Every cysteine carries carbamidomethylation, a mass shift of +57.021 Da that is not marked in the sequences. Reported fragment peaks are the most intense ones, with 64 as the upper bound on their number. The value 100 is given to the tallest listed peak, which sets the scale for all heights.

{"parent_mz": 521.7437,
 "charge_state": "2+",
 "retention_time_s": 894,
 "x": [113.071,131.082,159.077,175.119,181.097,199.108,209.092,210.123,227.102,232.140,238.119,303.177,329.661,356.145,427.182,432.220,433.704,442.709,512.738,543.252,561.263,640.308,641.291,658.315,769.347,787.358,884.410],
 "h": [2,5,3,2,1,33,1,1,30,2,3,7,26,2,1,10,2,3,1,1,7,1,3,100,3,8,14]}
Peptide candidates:
1) GTPEPEEAGR | 99%
Mods: none; Elemental formula: C42H67N13O18; Calculated monoisotopic mass: 1041.4727 Da; Error: +0.1 ppm; Intensity explained: 99%; Bonds covered: 8 of 9; Observed mass: 1041.473 Da
Fragment assignments:
175.119  y1
232.140  y2
303.177  y3
432.220  y4
561.263  y5
658.315  y6
329.661  y6++
787.358  y7
884.410  y8
442.709  y8++
159.077  b2
543.252  y5-H2O
640.308  y6-H2O
641.291  y6-NH3
769.347  y7-H2O
433.704  y8-H2O++
238.119  b3-H2O
131.082  a2
512.738  p-H2O++
181.097  internal-TP-H2O
199.108  internal-TP
209.092  internal-PE-H2O
227.102  internal-PE
356.145  internal-EPE
427.182  internal-PEEA

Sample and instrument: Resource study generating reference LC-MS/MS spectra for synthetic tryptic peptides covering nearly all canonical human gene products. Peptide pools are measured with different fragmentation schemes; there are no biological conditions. Experimental condition: run type: standard. Method used for fragmentation: HCD. The peptides are synthetic standards.